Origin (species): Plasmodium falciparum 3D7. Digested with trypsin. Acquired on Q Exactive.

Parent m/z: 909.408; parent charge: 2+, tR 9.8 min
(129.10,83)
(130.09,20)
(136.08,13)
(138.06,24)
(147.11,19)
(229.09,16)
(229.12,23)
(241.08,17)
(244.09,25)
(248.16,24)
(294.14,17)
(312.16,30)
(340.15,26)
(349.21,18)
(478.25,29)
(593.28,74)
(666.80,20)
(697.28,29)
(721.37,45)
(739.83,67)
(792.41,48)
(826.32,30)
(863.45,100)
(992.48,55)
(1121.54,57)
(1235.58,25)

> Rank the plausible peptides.
(-17.03)-QEVENNEEAAKDETTK, 99%

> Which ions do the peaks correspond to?
129.10 y1-H2O, 130.09 y1-NH3, 147.11 y1, 229.09 internal NN, 229.12 internal EV, 241.08 b2, 244.09 internal EN, 248.16 y2, 312.16 a3, 340.15 b3, 349.21 y3, 478.25 y4, 593.28 y5, 666.80 y12-NH3++, 697.28 b6, 721.37 y6, 739.83 y13++, 792.41 y7, 826.32 b7, 863.45 y8, 992.48 y9, 1121.54 y10, 1235.58 y11